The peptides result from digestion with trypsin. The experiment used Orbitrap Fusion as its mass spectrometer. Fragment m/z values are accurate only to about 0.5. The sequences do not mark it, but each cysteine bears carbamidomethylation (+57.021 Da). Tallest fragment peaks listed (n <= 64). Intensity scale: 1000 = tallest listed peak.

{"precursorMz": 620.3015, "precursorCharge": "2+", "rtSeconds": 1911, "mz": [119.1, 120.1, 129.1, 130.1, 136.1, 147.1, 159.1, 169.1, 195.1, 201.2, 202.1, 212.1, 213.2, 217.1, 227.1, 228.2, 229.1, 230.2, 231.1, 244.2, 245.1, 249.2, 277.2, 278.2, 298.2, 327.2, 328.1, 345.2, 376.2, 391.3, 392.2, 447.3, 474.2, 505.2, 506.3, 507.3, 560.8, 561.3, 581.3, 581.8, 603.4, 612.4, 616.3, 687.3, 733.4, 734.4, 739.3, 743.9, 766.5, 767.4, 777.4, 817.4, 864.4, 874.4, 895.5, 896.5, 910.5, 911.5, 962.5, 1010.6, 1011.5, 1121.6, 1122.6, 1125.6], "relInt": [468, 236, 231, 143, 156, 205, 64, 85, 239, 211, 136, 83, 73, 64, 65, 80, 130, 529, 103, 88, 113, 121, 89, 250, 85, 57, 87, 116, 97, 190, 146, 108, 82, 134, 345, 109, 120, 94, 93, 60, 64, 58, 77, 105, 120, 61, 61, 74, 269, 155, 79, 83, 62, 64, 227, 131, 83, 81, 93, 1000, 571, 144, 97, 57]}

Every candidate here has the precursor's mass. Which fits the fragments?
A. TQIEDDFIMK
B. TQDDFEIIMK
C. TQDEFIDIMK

The answer is C. Matched fragment ions of the b and y series: 7 for A, 8 for B and 12 for C.

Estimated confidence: 0.99
Annotated peaks:
- 147.1: y1
- 278.2: y2
- 391.3: y3
- 506.3: y4
- 766.5: y6
- 895.5: y7
- 1010.6: y8
- 230.2: b2
- 345.2: b3
- 474.2: b4
- 734.4: b6
- 962.5: b8
- 129.1: y1-H2O
- 1121.6: y9-NH3
- 212.1: b2-H2O
- 327.2: b3-H2O
- 328.1: b3-NH3
- 603.4: b5-H2O
- 120.1: immonium F
- 507.3: y4 isotope
- 767.4: y6 isotope
- 896.5: y7 isotope
- 1011.5: y8 isotope
- 1122.6: y9-NH3 isotope